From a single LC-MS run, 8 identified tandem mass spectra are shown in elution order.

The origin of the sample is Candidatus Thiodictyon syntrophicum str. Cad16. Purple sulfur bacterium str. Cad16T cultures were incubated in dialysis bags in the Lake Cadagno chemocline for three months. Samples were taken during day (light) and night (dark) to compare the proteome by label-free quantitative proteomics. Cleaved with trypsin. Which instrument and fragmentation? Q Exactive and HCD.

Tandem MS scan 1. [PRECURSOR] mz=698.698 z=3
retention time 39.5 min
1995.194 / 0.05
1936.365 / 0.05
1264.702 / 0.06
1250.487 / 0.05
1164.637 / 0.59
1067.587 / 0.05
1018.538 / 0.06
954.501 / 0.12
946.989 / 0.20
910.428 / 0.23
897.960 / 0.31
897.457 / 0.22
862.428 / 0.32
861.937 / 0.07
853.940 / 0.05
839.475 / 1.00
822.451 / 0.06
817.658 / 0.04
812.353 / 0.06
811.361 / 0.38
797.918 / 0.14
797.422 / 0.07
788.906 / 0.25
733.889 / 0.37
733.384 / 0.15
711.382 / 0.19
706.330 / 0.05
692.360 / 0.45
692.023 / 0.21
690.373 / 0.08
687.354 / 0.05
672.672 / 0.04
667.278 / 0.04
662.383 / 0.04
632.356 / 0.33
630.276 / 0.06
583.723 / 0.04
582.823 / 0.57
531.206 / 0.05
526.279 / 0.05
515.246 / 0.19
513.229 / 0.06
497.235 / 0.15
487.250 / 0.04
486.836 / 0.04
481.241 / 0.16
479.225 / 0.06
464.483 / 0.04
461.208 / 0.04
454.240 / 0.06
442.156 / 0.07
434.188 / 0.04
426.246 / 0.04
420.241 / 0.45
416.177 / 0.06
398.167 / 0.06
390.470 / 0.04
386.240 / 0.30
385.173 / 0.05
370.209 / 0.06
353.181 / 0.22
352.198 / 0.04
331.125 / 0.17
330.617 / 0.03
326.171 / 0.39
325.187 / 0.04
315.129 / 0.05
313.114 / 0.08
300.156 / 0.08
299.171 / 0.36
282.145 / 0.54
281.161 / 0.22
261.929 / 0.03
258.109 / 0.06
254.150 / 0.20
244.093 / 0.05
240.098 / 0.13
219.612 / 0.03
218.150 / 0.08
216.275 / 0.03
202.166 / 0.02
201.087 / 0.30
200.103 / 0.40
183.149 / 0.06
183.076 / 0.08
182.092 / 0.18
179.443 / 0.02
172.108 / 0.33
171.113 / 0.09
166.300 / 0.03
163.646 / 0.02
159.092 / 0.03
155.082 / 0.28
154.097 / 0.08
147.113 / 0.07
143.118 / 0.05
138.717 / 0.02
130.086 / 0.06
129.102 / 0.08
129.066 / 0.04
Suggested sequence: QAVAEQSDVPLDPAREPAAK as its M+2 isotope
Match confidence: 99%
Elemental formula: C89H146N26O32
Explained intensity: 76%
Cleavages seen: 13 of 19
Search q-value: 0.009
Organism: Candidatus Thiodictyon
Order not fixed by the main ion series: Q1-A2, S7-D8, P13-E16, P17-A18
Identified fragments:
129.102,y1-18
130.086,y1-17
143.118,int AV-28
147.113,y1
171.113,int AV
172.108,a2
182.092,b2-18
183.076,b2-17
200.103,b2
201.087,int AE
218.150,y2
240.098,int EQ-18
258.109,int EQ
281.161,b3-18
282.145,b3-17
299.171,b3
300.156,int VAE
313.114,int QSD-18
326.171,int PLD
331.125,int QSD
352.198,b4-18
353.181,b4-17
370.209,b4
386.240,y4
416.177,int AEQS
420.241,y8^2
454.240,int PARE
481.241,b5-18
582.823,y11^2
632.356,y12^2
692.023,p-18^3
692.360,p-18^3 isotope
733.384,y14^2
733.889,y14^2 isotope
788.906,y15-17^2
797.422,y15^2
797.918,y15^2 isotope
811.361,b8-18
822.451,y8-17
839.475,y8
861.937,y16^2
897.457,y17^2
897.960,y17^2 isotope
910.428,b9-18
946.989,y18^2
954.501,y9
1067.587,y10
1164.637,y11

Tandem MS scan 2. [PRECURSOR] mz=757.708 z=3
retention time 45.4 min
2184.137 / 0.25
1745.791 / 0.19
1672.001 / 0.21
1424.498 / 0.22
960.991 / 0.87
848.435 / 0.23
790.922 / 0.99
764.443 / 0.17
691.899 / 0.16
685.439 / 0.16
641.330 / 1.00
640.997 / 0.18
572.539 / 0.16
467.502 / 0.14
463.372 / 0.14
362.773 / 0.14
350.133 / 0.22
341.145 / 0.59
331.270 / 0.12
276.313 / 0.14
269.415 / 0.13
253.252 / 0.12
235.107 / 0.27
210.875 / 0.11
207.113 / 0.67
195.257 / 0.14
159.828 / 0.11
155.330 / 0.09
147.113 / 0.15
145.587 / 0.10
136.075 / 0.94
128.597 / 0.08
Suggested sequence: YADPQDPQTQDRPAAENLLK as its M+1 isotope
Match confidence: 90%
Elemental formula: C97H152N28O35
Explained intensity: 66%
Cleavages seen: 5 of 19
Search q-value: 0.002
Organism: Candidatus Thiodictyon
Order not fixed by the main ion series: Y1-A2, P4-Q5, P7-L19
Identified fragments:
136.075,immonium Y
147.113,y1
207.113,a2
235.107,b2
341.145,int DPQ
350.133,b3
640.997,y17^3
641.330,y17^3 isotope
790.922,y14^2
848.435,y15^2
960.991,y17^2

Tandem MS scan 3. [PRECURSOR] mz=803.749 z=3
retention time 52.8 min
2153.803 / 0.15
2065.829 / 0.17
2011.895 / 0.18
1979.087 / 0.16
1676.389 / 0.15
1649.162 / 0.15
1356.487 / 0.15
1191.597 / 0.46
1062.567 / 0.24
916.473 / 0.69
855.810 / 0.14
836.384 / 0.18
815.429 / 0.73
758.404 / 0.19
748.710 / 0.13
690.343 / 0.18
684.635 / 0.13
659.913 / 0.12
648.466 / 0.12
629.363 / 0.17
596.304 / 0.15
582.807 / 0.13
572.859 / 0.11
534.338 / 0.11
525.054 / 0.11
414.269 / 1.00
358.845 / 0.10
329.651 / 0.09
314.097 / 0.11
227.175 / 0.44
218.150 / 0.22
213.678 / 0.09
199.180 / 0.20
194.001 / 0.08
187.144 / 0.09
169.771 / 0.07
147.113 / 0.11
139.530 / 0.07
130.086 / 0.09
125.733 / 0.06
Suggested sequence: LLVAHNGEIDESTLTGESQPVAK as its M+1 isotope
Match confidence: 99%
Elemental formula: C103H170N28O38
Explained intensity: 62%
Cleavages seen: 12 of 22
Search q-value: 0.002
Organism: Candidatus Thiodictyon
Order not fixed by the main ion series: V3-H5, N6-D10, S12-T13, S18-Q19, P20-V21
Identified fragments:
130.086,y1-17
147.113,y1
199.180,a2
218.150,y2
227.175,b2
414.269,y4
534.338,b5
596.304,b11^2
629.363,y6
690.343,b13^2
758.404,y7
815.429,y8
916.473,y9
1062.567,b10
1191.597,b11

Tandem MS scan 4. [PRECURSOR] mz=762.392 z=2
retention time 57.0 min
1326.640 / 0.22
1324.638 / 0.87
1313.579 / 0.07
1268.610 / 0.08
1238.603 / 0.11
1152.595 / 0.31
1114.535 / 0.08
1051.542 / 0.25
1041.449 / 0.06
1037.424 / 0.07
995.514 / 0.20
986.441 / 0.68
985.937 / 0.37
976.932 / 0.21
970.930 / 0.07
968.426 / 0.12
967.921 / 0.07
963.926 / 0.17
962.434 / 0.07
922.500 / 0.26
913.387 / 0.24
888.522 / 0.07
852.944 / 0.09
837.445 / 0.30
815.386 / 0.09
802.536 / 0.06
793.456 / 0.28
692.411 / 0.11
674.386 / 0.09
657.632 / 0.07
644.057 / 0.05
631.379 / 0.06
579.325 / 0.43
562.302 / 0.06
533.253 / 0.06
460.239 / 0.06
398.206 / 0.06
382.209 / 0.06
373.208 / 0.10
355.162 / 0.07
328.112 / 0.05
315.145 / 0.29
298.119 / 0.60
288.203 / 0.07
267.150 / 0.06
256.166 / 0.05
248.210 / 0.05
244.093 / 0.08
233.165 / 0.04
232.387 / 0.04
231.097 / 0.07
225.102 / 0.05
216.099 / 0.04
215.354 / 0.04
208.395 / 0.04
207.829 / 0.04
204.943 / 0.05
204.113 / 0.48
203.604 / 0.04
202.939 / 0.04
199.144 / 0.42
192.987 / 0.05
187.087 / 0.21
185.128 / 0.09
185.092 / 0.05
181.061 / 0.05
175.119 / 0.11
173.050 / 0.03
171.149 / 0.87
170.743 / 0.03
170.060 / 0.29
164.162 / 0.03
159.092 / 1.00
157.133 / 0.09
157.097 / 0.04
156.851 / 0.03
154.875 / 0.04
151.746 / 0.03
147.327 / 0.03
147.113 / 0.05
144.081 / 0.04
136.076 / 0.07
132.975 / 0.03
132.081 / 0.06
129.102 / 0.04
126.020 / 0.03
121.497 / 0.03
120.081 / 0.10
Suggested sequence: VVGDTEETIYQLR as its M+1 isotope
Match confidence: 99%
Elemental formula: C66H107N17O24
Explained intensity: 32%
Cleavages seen: 10 of 12
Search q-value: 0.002
Organism: Candidatus Thiodictyon
Order not fixed by the main ion series: Y10-Q11
Identified fragments:
136.076,immonium Y
171.149,a2
175.119,y1
199.144,b2
256.166,b3
288.203,y2
562.302,y4-17
579.325,y4
692.411,y5
793.456,y6
922.500,y7
1051.542,y8
1152.595,y9
1324.638,y11

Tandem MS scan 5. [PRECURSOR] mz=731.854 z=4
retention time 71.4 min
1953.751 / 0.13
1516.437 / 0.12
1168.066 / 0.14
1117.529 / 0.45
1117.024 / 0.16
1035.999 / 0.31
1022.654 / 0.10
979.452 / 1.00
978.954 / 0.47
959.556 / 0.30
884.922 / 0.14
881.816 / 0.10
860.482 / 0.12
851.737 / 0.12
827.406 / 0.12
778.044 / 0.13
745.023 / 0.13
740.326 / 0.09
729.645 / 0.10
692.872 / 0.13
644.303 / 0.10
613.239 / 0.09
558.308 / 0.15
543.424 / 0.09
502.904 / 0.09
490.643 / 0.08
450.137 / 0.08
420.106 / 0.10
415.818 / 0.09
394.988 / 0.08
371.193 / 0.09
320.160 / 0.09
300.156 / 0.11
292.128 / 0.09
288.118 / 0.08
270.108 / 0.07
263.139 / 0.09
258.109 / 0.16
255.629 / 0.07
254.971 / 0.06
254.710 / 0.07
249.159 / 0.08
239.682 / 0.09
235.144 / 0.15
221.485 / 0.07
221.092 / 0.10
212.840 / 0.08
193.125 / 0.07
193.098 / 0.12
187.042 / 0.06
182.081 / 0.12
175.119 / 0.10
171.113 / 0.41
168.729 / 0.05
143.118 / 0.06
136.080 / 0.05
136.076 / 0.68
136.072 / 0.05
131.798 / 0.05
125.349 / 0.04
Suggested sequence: LGEAGYVYIGMDHFARPDDELAQAQR as its M+2 isotope
Match confidence: 90%
Elemental formula: C128H192N36O41S
Explained intensity: 50%
Cleavages seen: 9 of 25
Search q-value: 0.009
Organism: Candidatus Thiodictyon
Order not fixed by the main ion series: L1-G2, G5-Y6, Y8-I9, G10-M11, H13-Q25
Identified fragments:
136.076,immonium Y
143.118,a2
171.113,b2
175.119,y1
258.109,int GEA
292.128,int AGY
300.156,b3
320.160,int GYV
371.193,b4
745.023,y19^3
778.044,y20^3
827.406,y14^2
884.922,y15^2
978.954,y17^2
979.452,y17^2 isotope
1117.024,y19^2
1117.529,y19^2 isotope

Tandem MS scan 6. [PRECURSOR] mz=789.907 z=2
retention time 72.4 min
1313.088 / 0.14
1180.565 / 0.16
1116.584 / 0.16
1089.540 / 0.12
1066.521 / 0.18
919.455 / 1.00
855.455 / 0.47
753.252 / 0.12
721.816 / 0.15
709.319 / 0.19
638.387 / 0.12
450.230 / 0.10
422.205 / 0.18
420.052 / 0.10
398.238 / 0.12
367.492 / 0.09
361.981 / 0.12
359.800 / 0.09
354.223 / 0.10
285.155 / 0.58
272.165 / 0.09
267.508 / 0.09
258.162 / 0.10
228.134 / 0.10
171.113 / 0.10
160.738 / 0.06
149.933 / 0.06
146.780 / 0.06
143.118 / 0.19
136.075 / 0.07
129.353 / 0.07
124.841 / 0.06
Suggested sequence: GLNLNFPLSAEM[+15.9949]QK as its M+1 isotope
Match confidence: 99%
Elemental formula: C69H112N18O22S
Explained intensity: 61%
Cleavages seen: 7 of 13
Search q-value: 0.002
Organism: Candidatus Thiodictyon
Order not fixed by the main ion series: G1-L2, P7-L8, S9-E11, M12-K14
Identified fragments:
143.118,a2
171.113,b2
228.134,int LN
285.155,b3
398.238,b4
422.205,y3
709.319,y6
855.455,y8-64
919.455,y8
1066.521,y9
1180.565,y10

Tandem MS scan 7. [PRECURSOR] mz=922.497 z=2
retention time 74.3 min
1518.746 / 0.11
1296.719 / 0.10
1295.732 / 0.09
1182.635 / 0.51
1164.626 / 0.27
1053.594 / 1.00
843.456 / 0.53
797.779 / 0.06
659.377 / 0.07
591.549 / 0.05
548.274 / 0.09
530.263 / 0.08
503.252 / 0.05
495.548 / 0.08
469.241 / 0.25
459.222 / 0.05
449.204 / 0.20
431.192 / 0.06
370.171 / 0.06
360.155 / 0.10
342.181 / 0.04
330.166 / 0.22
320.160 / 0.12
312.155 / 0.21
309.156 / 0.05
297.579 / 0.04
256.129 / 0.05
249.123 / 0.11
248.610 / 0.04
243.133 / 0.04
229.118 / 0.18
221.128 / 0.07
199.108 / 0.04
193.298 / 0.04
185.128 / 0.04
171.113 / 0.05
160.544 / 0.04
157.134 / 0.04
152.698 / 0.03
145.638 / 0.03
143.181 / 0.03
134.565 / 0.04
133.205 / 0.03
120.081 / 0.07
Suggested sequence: VETFAIEPLPSNAVVEK as its M+1 isotope
Match confidence: 90%
Elemental formula: C84H135N19O27
Explained intensity: 80%
Cleavages seen: 7 of 16
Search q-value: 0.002
Organism: Candidatus Thiodictyon
Order not fixed by the main ion series: V1-E2, F4-A5, P8-L9, P10-S11, N12-K17
Identified fragments:
120.081,immonium F
157.134,int AI-28
171.113,int AV
185.128,int AI
221.128,int TF-28
229.118,b2
243.133,int IE
249.123,int TF
312.155,b3-18
320.160,int TFA
330.166,b3
370.171,int PSNA
449.204,int ETFA
459.222,b4-18
469.241,int PSNAV
530.263,b5-18
548.274,b5
659.377,y6
843.456,y8
1053.594,y10
1164.626,y11-18
1182.635,y11
1295.732,y12

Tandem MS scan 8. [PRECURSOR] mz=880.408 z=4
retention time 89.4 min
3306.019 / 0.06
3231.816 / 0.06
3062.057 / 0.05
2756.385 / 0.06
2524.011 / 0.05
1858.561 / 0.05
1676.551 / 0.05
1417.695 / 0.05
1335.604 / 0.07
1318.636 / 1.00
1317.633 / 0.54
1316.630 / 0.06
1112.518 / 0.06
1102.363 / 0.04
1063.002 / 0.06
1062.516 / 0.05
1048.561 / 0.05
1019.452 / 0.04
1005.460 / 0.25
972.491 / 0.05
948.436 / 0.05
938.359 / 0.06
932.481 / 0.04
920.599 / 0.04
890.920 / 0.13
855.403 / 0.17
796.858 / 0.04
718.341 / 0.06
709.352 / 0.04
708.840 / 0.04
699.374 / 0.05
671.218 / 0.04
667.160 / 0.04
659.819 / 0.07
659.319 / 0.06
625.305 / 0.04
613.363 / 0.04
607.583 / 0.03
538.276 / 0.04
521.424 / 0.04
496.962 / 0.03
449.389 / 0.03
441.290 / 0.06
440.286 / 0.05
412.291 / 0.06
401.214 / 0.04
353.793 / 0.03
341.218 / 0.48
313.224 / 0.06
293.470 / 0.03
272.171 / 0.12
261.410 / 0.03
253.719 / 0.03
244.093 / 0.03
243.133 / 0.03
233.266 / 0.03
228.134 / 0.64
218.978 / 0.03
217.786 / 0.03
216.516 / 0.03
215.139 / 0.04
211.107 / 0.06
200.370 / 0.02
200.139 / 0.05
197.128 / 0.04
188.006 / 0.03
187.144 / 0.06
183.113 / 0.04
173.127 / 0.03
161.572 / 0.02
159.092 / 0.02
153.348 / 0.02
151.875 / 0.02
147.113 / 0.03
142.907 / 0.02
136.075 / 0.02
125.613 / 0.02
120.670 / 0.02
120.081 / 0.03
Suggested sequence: VQGEDDYMLEITINDAGAFVVNSGDHTSHEPR as its M+2 isotope
Match confidence: 90%
Elemental formula: C149H226N42O55S
Explained intensity: 30%
Cleavages seen: 12 of 31
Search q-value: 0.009
Organism: Candidatus Thiodictyon
Order not fixed by the main ion series: V1-Q2, G3-M8, L9-I11, T12-I13, G17-V20, V21-T27, P31-R32
Identified fragments:
120.081,immonium F
136.075,immonium Y
200.139,a2
211.107,b2-17
228.134,b2
244.093,int DAG
272.171,y2
401.214,y3
538.276,y4
625.305,y5
708.840,y13-18^2
855.403,y16^2
890.920,y17^2
938.359,b8
948.436,y18^2
1005.460,y19^2
1112.518,y21^2
1335.604,y12